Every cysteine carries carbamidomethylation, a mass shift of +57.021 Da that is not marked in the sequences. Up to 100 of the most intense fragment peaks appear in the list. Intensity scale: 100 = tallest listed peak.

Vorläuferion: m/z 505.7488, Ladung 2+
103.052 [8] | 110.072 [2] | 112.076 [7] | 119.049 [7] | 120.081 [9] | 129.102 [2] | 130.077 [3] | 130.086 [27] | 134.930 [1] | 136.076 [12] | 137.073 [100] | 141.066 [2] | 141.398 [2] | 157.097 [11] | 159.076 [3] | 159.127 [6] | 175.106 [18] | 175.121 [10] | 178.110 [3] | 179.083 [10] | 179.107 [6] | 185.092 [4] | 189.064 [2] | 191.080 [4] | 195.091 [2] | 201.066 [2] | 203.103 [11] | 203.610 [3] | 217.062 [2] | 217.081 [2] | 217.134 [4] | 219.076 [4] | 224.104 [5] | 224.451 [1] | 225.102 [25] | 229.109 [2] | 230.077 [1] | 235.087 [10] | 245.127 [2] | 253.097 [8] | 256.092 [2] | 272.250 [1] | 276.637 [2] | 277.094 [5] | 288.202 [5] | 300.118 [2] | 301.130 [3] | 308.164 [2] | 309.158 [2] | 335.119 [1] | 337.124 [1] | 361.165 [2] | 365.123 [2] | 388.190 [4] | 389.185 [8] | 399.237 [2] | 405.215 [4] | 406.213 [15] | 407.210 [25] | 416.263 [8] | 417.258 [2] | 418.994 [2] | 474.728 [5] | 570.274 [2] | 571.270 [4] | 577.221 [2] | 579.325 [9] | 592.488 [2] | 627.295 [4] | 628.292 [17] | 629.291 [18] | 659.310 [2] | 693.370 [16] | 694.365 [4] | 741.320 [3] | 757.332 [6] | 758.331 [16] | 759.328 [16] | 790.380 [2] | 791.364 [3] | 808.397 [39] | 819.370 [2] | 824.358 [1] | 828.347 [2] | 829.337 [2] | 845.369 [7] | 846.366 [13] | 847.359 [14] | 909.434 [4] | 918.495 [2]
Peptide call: TTDNYQLR
Confidence: 50%
Could also be: TTDNYQIR, 50%
I/L variants: identical fragment masses.
Explained peaks under the best match: y1 175.121; y2 288.202; y3 416.263; y4 579.325; y5 693.370; y6 808.397; y7 909.434; b2 203.103; y3-NH3 399.237; y6-H2O 790.380; y6-NH3 791.364; b2-H2O 185.092; b3-H2O 300.118; b5-H2O 577.221; a2 175.106; YQL internal 405.215; Imm-Y 136.076

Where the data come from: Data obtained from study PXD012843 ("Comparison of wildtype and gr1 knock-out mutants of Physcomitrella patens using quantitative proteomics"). Origin (species): Physcomitrium patens. The sample: material: protonema; treatment: low light; mixed genotypes: wild type background (plastid roGFP2 sensor line) and gr1 knockout. Peptides were produced with trypsin as the protease. These are HCD spectra acquired on Q Exactive.